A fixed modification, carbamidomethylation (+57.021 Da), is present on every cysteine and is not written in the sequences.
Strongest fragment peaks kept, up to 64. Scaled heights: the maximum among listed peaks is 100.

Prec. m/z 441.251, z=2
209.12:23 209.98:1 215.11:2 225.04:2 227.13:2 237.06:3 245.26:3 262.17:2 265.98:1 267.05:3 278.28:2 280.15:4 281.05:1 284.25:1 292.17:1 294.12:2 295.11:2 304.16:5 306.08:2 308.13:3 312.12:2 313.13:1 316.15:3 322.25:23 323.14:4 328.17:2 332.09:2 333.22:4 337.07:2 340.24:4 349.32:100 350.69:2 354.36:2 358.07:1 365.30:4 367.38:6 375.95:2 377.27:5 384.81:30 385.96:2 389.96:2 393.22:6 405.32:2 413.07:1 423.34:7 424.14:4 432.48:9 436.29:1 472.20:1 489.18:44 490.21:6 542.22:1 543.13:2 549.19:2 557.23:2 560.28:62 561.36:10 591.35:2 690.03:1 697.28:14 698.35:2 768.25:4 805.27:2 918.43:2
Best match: IAHAGVASR
Confidence in the match: 0.99
Other contenders: none
Bond coverage: 6 of 8; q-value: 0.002; Taxon: Bacillus subtilis; Observed mass: 880.487 Da; Order taken from the database: G5-V6, S8-R9
Peak annotations: y2 (262.17), y3 (333.22), y5 (489.18), y6 (560.28), y7 (697.28), y7(2+) (349.32), y8 (768.25), y8(2+) (384.81), b3 (322.25), b4 (393.22), y3-NH3 (316.15), b3-H2O (304.16), a3 (294.12), a4 (365.30), y5 iso1 (490.21), y6 iso1 (561.36), y7 iso1 (698.35)

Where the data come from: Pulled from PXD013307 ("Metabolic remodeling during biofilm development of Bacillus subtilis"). The sample was taken from Bacillus subtilis subsp. subtilis NCIB 3610 = ATCC 6051 = DSM 10. Conditions of this sample: strain: NCIB 3610; material: pellicle biofilm cells; time: 28 h. Digestion was done with trypsin. Precursors were fragmented using HCD. MS2 resolution: low (0.5 m/z tolerance).